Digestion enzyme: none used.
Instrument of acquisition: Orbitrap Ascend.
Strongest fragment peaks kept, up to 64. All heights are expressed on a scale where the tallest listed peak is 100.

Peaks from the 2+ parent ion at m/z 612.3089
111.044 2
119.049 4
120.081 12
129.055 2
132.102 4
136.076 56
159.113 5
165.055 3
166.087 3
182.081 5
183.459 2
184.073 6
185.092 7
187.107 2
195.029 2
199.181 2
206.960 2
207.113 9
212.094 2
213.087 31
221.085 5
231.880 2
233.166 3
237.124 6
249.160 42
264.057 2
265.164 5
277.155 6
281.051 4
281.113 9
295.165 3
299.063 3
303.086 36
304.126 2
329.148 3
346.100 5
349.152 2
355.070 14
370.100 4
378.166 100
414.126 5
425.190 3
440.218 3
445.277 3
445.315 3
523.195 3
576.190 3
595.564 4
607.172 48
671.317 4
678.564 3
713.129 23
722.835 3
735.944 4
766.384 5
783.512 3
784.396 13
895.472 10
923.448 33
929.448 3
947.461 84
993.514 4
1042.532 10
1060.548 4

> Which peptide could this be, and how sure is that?
YIYIRGEFY (secure, 99%)

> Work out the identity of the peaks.
120.081 (F immonium), 136.076 (Y immonium), 182.081 (y1), 249.160 (a2), 277.155 (b2), 329.148 (y2), 440.218 (b3), 671.317 (y5), 766.384 (y6-H2O), 784.396 (y6), 895.472 (b7), 929.448 (y7-H2O), 947.461 (y7), 1042.532 (b8), 1060.548 (y8)

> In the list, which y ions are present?
y1, y2, y5, y6, y7 and y8.

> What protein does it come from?
NADH dehydrogenase [ubiquinone] flavoprotein 1, mitochondrial (NDUFV1, P49821), residues 155 to 163.

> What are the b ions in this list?
b2, b3, b7 and b8.

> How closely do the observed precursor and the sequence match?
Error +0.8 ppm vs. calculated m/z 612.3084.